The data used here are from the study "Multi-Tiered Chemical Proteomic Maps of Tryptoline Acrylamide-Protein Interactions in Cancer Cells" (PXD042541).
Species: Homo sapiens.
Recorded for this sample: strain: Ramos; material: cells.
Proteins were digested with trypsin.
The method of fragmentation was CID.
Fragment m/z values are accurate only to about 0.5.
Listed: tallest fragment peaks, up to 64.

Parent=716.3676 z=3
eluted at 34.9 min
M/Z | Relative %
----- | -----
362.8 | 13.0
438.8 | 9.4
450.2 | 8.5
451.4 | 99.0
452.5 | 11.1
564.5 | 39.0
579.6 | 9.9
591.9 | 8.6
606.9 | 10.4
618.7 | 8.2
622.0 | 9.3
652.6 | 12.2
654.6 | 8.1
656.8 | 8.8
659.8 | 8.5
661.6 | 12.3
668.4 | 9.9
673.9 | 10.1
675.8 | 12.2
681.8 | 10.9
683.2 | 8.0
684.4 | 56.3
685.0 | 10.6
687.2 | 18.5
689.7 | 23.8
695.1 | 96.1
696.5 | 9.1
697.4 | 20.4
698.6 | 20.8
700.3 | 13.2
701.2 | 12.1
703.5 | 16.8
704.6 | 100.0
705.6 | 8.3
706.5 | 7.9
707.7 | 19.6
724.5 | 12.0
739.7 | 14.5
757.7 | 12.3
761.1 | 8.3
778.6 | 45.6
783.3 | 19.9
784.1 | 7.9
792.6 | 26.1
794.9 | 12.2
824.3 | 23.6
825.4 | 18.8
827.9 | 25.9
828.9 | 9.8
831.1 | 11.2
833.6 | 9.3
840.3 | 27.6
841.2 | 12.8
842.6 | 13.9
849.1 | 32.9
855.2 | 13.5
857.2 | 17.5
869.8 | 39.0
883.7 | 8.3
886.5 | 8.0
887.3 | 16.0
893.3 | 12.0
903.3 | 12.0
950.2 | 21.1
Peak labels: 451.4: y1 +K[TMTpro] | 564.5: y2 +I | 724.5: y3 +C[Carbamidomethyl] | 606.9: y7++ | 778.6: y10++ +ITE | 842.6: y11++ +Q | 893.3: y12++ +T | 950.2: y13++ +N | 792.6: b13++ | 849.1: b14++ +I | 452.5: y1 13C
Interpretation: FTNTQITEHYSTC[Carbamidomethyl]IK[TMTpro]
Est. probability: 0.99
Formula: C88[13C]7H148N22[15N]2O30S
Intensity explained: 26%
Bonds covered: 8 of 14
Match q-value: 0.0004
Source protein: Condensin complex subunit 2 (NCAPH, Q15003)
Measured neutral mass: 2146.081 Da